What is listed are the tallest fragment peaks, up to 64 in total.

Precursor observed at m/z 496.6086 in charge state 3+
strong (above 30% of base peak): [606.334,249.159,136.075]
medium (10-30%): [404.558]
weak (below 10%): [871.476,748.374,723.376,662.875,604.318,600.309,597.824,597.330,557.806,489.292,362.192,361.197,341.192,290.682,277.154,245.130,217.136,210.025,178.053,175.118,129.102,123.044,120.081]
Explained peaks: y1 +R 175.118 | y2 +W 361.197 | y3 +K 489.292 | y4 +D 604.318 | y7 +GPL 871.476 | y9 2+ +SR 557.806 | y10 2+ +P 606.334 | y10 3+ 404.558 | y11 2+ +I 662.875 | b2 +YI 277.154 | y10-H2O 2+ 597.330 | y10-NH3 2+ 597.824 | b5-NH3 600.309 | a2 249.159 | int(PSR) 341.192 | immonium Y 136.075
Top candidate: YIPSRGPLDKWR 0.99
Calculated mass: 1486.8045 Da
Precursor error: -0.3 ppm
Matched intensity: 88%

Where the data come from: The study's record names Homo sapiens and Mus musculus. Enzyme used for proteolysis: trypsin. Acquisition instrument: Q Exactive.